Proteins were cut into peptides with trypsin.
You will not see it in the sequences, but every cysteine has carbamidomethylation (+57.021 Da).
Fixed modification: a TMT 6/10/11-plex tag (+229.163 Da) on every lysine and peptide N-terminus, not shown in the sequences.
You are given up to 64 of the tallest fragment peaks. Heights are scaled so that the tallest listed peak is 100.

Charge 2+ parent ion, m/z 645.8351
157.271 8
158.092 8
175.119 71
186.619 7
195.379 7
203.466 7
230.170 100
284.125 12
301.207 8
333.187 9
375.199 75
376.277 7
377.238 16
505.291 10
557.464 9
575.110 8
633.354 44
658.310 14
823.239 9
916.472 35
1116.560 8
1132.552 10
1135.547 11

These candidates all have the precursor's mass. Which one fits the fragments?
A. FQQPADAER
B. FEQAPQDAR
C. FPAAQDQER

A.

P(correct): 98%
Labelled peaks:
158.09 y1-NH3
175.12 y1
230.17 whole tag
284.13 internal PAD
375.20 y3
377.24 b1
505.29 b2
633.35 b3
658.31 y6
916.47 b6
1116.56 b8